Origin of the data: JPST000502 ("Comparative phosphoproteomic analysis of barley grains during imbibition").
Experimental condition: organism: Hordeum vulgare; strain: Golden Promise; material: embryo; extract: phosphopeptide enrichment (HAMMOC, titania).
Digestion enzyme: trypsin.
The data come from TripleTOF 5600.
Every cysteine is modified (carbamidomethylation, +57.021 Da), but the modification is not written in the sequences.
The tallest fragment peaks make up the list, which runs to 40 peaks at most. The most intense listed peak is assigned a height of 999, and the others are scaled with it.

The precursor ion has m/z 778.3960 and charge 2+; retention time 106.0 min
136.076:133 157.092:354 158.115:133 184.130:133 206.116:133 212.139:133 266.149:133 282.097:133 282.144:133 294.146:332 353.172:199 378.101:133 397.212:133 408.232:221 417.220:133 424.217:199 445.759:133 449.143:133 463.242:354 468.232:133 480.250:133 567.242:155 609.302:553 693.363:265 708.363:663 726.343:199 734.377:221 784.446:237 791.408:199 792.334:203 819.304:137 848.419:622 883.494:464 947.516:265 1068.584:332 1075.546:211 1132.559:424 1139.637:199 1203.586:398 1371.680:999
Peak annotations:
294.146	y2 +M[Oxidation]K
734.377	y8
791.408	y9 +G
848.419	y10 +G
947.516	y11 +V
1075.546	y13 +GA
1132.559	y14 +G
1203.586	y15 +A
1371.680	y17 +PA
282.144	b3 +SPP
424.217	b5 +AA
609.302	b8 +GGA
708.363	b9 +V
883.494	y11-CH4SO
266.149	int PPA
Assignment: SPPAAGGAVGGGGAAALM[Oxidation]K (prob. 0.99)
Formula: C65H110N20O22S
Error: -3.2 ppm
Intensity explained: 56%
Bonds covered: 10 of 18
Residues the ladder does not order: S1-P2, G7-A8, G12-L17, M18-K19